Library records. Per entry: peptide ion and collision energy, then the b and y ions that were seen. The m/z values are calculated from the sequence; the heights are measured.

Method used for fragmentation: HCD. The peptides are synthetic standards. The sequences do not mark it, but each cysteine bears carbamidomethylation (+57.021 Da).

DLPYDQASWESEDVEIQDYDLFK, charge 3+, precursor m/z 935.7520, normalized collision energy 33
147.113, 48 y1
229.118, 38 b2
294.181, 75 y2
326.171, 13 b3
407.265, 38 y3
489.234, 14 b4
522.292, 42 y4
685.356, 56 y5
732.320, 9 b6
800.383, 86 y6
803.357, 24 b7
890.389, 9 b8
928.441, 100 y7
1041.525, 91 y8
1076.468, 12 b9
1170.568, 88 y9
1205.511, 11 b10
1269.636, 24 y10
1384.663, 21 y11
1600.738, 13 y13

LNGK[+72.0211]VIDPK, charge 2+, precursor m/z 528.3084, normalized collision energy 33
147.113, 10 y1
228.134, 11 b2
244.166, 100 y2
285.156, 8 b3
286.176, 1 y5^2
359.193, 7 y3
414.745, 1 y7^2
471.766, 1 y8^2
472.277, 7 y4
485.272, 6 b4
571.345, 14 y5
584.340, 4 b5
697.424, 1 b6
771.461, 3 y6
812.451, 1 b7
828.483, 23 y7
942.525, 12 y8

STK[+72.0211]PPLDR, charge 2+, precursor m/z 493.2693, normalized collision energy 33
175.119, 14 y1
189.087, 3 b2
250.645, 2 y4^2
290.146, 1 y2
299.171, 17 y5^2
389.203, 4 b3
399.229, 7 y6^2
403.230, 1 y3
449.753, 1 y7^2
500.283, 21 y4
583.309, 1 b5
597.336, 100 y5
797.452, 13 y6
898.499, 1 y7

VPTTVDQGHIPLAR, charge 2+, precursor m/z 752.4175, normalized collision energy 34
175.119, 44 y1
197.128, 20 b2
246.156, 8 y2
298.176, 9 b3
399.224, 13 b4
456.293, 100 y4
553.309, 7 y10^2
569.377, 14 y5
603.833, 15 y11^2
613.319, 9 b6
654.357, 13 y12^2
702.883, 56 y13^2
706.436, 15 y6
763.457, 35 y7
891.516, 51 y8
935.458, 17 b9
1006.543, 66 y9
1048.542, 13 b10
1105.611, 26 y10
1206.659, 30 y11
1307.707, 37 y12
1404.759, 5 y13